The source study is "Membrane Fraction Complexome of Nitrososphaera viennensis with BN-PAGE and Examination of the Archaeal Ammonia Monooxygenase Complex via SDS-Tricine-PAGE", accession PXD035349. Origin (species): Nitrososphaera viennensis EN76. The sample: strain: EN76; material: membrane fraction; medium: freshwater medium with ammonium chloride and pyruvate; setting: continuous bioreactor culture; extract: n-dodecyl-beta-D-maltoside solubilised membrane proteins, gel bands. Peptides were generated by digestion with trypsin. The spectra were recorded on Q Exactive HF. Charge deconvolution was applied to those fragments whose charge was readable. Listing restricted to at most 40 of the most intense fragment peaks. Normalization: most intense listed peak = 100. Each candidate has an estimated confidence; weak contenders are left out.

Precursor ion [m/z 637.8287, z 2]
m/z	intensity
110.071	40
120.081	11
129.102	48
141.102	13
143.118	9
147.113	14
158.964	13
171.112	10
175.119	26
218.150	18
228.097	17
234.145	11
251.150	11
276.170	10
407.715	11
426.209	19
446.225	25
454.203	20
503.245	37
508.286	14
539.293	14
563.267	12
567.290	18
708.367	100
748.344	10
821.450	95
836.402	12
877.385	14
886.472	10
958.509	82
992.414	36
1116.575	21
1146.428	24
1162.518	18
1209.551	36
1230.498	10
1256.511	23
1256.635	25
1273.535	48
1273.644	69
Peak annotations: 175.12: y1 +R; 508.29: y4 +FSV; 708.37: y6 +AE; 821.45: y7 +L; 958.51: y8 +H; 1116.58: y10 +SA; 454.20: b5; 567.29: b6 +L; 228.10: b3-H2O; 426.21: a5; 539.29: a6; 251.15: int(HL); 110.07: H immonium; 120.08: F immonium
Peptide call: GTSAHLAEFSVR
Confidence: 99%
PTMs: none | Formula: C55H87N17O18 | Calculated mass: 1273.6415 Da | Mass error: +1.1 ppm | Share of listed intensity explained: 46% | Backbone bonds with an ion: 6 of 11 | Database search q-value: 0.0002 | Protein: Nitrogen regulatory protein P-II (NVIE_013340, A0A060HPU0) | Residues: 49-60 | Neutral mass: 1273.643 Da